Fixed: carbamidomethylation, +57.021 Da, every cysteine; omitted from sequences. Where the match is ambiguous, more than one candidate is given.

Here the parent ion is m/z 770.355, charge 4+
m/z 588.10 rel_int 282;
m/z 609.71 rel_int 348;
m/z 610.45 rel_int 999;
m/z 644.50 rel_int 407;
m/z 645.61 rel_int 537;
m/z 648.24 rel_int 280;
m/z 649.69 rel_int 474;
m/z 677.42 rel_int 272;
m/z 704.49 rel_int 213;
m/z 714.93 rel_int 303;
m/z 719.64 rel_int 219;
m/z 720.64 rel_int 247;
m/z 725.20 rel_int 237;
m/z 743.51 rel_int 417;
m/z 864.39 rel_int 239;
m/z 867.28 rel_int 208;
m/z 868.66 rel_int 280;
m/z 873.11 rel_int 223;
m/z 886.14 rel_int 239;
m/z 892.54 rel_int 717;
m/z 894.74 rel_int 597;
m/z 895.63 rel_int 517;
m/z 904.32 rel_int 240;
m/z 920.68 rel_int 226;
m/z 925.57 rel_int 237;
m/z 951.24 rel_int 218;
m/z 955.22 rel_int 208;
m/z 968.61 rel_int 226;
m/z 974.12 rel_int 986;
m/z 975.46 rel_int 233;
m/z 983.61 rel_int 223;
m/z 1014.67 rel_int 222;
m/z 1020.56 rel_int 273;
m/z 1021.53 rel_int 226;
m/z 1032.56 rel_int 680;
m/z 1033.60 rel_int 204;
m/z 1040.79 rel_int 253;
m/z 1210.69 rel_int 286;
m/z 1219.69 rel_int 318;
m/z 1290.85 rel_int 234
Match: FWEVISDEHGIDPSGNYVGDSDLQLER via the M+1 peak (55%) / FWEVISDEHGIDPSGN(deam)YVGDSDLQLER (15%)
The extra dalton could be deamidation or an isotope peak.
Explained peaks (best match): y8 = 975.46, y9 = 1032.56, b12^2 = 714.93, b16^2 = 892.54, b17^2 = 974.12, b22^2 = 1210.69, b18-H2O^2 or y9-H2O = 1014.67, y9 13C = 1033.60

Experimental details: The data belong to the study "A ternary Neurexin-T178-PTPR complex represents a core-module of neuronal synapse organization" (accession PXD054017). Species listed for the study: Mus musculus and Rattus norvegicus. Sample details: material: brain membrane fraction; genotype: NRX3 knockout; treatment: affinity purification with anti-NRX3; method: Orbitrap Elite, CID top10. Protein cleavage by trypsin. Fragmentation method: CID. Low-resolution MS/MS; allow 0.5 m/z on fragment masses.